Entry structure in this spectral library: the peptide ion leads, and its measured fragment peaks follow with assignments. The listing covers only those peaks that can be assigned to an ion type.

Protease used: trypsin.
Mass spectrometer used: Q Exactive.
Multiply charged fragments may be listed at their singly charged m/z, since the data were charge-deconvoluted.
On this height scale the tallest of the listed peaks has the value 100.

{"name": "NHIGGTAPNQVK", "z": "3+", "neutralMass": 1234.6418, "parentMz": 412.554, "masses": [585.332, 580.281, 562.269, 488.280, 479.233, 471.256, 439.228, 422.210, 365.191, 357.211, 356.228, 348.163, 342.178, 340.160, 252.108, 251.149, 246.181, 243.108, 235.082, 212.102, 147.112, 130.086, 129.102, 110.071, 101.071], "heights": [100, 12, 31, 19, 8, 5, 13, 6, 28, 8, 4, 5, 4, 40, 65, 5, 7, 12, 29, 21, 18, 14, 22, 26, 4], "assignment": ["y5", "b6", "b6-18", "y4", "b5", "y4-17", "internal-PNQV", "b4", "b3", "y3-17", "y3-18", "b3-17", "internal-NQV", "internal-PNQ", "b2", "internal-HI", "y2", "internal-NQ", "b2-17", "internal-PN", "y1", "y1-17", "y1-18", "immonium H", "immonium Q"]}
Certainty: 99%

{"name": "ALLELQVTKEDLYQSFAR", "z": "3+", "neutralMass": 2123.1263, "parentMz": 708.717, "masses": [1826.912, 1697.876, 1567.773, 1456.733, 1357.667, 1256.628, 1128.526, 999.484, 970.509, 884.454, 771.376, 608.313, 591.292, 480.256, 427.253, 371.192, 356.216, 353.181, 298.212, 243.133, 242.149, 230.150, 225.123, 215.139, 201.123, 185.128, 175.119, 157.133, 136.076, 120.081, 101.071], "heights": [22, 25, 30, 17, 41, 13, 38, 29, 23, 27, 51, 43, 11, 50, 13, 11, 11, 11, 21, 44, 27, 13, 10, 26, 25, 69, 22, 100, 40, 21, 17], "assignment": ["y15", "y14", "y13-17", "y12", "y11", "y10", "y9", "y8", "y16^2+", "y7", "y6", "y5", "y5-17", "y4", "b4", "internal-ELQ", "internal-LLE", "internal-ELQ-18", "b3", "internal-LE", "internal-LQ", "internal-TK", "internal-LE-18", "internal-LE-28", "internal-VT", "b2", "y1", "a2", "immonium Y", "immonium F", "immonium Q"]}
Certainty: 99%

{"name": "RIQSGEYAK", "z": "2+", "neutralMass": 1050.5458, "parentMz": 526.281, "masses": [1051.545, 905.440, 877.442, 834.404, 806.411, 671.341, 654.309, 643.346, 542.300, 485.283, 398.248, 381.211, 218.149, 200.138, 147.112, 136.075, 130.085, 129.101, 102.055], "heights": [100, 17, 32, 37, 23, 89, 6, 19, 9, 3, 5, 8, 24, 7, 52, 65, 43, 65, 6], "assignment": ["precursor", "b8", "y8-18", "b7", "a7", "b6", "y6", "a6", "b5", "b4", "b3", "y3", "y2", "y2-18", "y1", "immonium Y", "y1-17", "y1-18", "immonium E"]}
Certainty: 99%

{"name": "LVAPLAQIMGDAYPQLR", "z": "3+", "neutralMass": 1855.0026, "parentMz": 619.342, "masses": [1050.498, 919.458, 862.436, 806.509, 747.412, 693.426, 676.375, 565.368, 523.322, 513.312, 496.285, 494.330, 416.260, 410.239, 353.215, 339.201, 313.186, 304.096, 288.202, 244.092, 226.118, 213.159, 211.143, 200.102, 185.164, 183.148, 175.118, 169.097, 141.102, 136.075, 104.053, 101.071], "heights": [20, 49, 8, 8, 37, 16, 24, 8, 12, 100, 13, 9, 5, 25, 5, 6, 5, 6, 5, 4, 13, 25, 12, 9, 34, 14, 17, 6, 4, 54, 23, 7], "assignment": ["y9", "y8", "y7", "b8", "y6", "b7", "y5", "b6", "internal-PLAQI", "y4", "y4-17", "b5", "y3", "internal-PLAQ", "internal-APLA", "internal-PQL", "internal-LAQ", "internal-MGD", "y2", "internal-GDA", "internal-PQ", "b2", "internal-PL", "internal-AQ", "a2", "internal-PL-28", "y1", "internal-AP", "internal-AP-28", "immonium Y", "immonium M", "immonium Q"]}
Certainty: 99%